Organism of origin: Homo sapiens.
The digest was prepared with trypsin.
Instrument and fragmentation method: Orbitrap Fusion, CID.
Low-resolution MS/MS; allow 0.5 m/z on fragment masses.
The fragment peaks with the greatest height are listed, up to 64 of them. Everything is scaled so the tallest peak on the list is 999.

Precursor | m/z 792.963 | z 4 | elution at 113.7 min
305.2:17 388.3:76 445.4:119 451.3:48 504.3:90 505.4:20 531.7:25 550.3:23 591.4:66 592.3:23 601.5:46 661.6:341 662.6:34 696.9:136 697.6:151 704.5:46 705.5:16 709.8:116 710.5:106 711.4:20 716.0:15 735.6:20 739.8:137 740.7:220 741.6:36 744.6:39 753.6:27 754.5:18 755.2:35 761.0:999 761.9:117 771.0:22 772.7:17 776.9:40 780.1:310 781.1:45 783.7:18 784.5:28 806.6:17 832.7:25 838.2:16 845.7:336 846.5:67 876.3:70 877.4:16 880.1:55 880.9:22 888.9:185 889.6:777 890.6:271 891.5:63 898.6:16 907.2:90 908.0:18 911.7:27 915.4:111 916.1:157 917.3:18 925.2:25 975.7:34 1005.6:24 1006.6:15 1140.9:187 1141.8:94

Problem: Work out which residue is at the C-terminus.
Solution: Lysine (K)

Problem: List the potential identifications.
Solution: [+304.2071]-VIDGTSGATLQASALSAK[+304.2071]PGGQVK[+304.2071]
Posterior probability: 99%

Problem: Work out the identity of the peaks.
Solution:
- 451.3: y1
- 550.3: y2
- 735.6: y4
- 889.6: y6
- 445.4: y6++
- 661.6: y7++
- 696.9: y8++
- 740.7: y9++
- 832.7: y11++
- 876.3: y12++
- 911.7: y13++
- 975.7: y14++
- 1005.6: b8
- 709.8: b12++
- 753.6: b13++
- 845.7: b15++
- 888.9: b16++
- 1140.9: b18++
- 780.1: b14-H2O++
- 880.1: b16-H2O++
- 915.4: b17-H2O++
- 890.6: y6 iso1
- 1006.6: b8 iso1

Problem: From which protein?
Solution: Dual E2 ubiquitin-conjugating enzyme/E3 ubiquitin-protein ligase BIRC6 (BIRC6, Q9NR09), residues 93 to 116.

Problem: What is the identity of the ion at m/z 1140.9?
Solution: The peak at m/z 1140.9 is the ion b18++, which here means the first 18 residues (VIDGTSGATLQASALSAK), charge 2+.

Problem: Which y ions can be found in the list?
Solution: y1, y2, y4, y6, y7, y8, y9, y11, y12, y13 and y14.

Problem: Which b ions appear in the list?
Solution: b8, b12, b13, b15, b16 and b18.